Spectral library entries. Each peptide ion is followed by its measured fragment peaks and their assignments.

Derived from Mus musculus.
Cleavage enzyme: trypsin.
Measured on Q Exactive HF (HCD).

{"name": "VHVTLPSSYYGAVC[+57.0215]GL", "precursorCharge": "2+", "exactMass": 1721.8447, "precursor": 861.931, "ms2": [[349.153, 1.000, "y3"], [136.076, 0.463, "immonium Y"], [218.059, 0.463, "internal-C[+57.0215]G"], [133.043, 0.381, "immonium C(cam)"], [550.334, 0.371, "b5"], [237.134, 0.318, "b2"], [532.323, 0.313, "b5-18"], [331.142, 0.285, "y3-18"], [1275.640, 0.257, "b12"], [260.106, 0.243, "internal-VC[+57.0215]"], [336.202, 0.233, "b3"], [602.804, 0.165, "b11^2+"], [419.240, 0.150, "b4-18"], [437.249, 0.147, "b4"], [984.516, 0.137, "b9"], [1374.707, 0.135, "b13"], [189.123, 0.088, "y2"], [433.254, 0.087], [127.050, 0.087], [448.222, 0.085, "y4"], [301.668, 0.083], [593.797, 0.081, "b11-18^2+"], [726.312, 0.080], [190.063, 0.078, "internal-C[+57.0215]G-28"], [825.379, 0.075], [821.452, 0.069, "b8"], [1204.601, 0.069, "b11"], [132.102, 0.069, "y1"], [966.509, 0.067, "b9-18"], [522.342, 0.066, "a5"], [451.264, 0.065, "internal-HVTL"], [638.317, 0.063, "b12^2+"], [292.127, 0.059, "internal-YGA"], [143.117, 0.059], [243.079, 0.055], [220.108, 0.055], [803.430, 0.053, "b8-18"], [147.101, 0.053], [232.110, 0.053, "internal-VC[+57.0215]-28"], [221.092, 0.052, "internal-YG"], [483.752, 0.052, "b9-18^2+"], [1148.568, 0.051, "b10 iso1"], [629.317, 0.051, "b12-18^2+"], [317.126, 0.049, "internal-VC[+57.0215]G"], [388.163, 0.049, "internal-GAVC[+57.0215]"], [228.133, 0.048, "internal-GAV"], [120.081, 0.045], [166.061, 0.044], [435.187, 0.044, "internal-PSSY"], [219.042, 0.043], [226.118, 0.043], [1147.565, 0.042, "b10"], [797.374, 0.042], [504.328, 0.042], [185.091, 0.042, "internal-PS"], [576.283, 0.041, "y6"], [655.264, 0.039], [254.113, 0.037, "internal-PSS-18"], [629.811, 0.037], [303.148, 0.035], [598.250, 0.035, "internal-PSSYY"], [245.160, 0.034], [272.123, 0.033, "internal-PSS"], [320.172, 0.033], [1346.700, 0.032, "a13"], [209.140, 0.032, "a2"], [588.804, 0.031], [574.291, 0.031, "b10^2+"], [570.254, 0.031], [363.202, 0.030], [698.312, 0.030], [332.139, 0.029], [708.298, 0.028], [393.220, 0.028], [478.762, 0.028], [1248.637, 0.027], [136.065, 0.027], [175.119, 0.027], [739.349, 0.026, "y7"], [201.031, 0.026], [133.032, 0.026], [956.513, 0.025, "a9"], [1173.523, 0.025, "y11"], [546.259, 0.024], [469.760, 0.023], [417.176, 0.023], [297.154, 0.023], [129.102, 0.023], [624.317, 0.023], [553.271, 0.023], [366.175, 0.023], [572.773, 0.022], [327.131, 0.022, "internal-YY"], [351.149, 0.022], [492.762, 0.021, "b9^2+"], [236.070, 0.021], [734.414, 0.021, "b7"], [506.307, 0.021], [1048.524, 0.020], [385.220, 0.020]]}
Confidence: very strong, 99%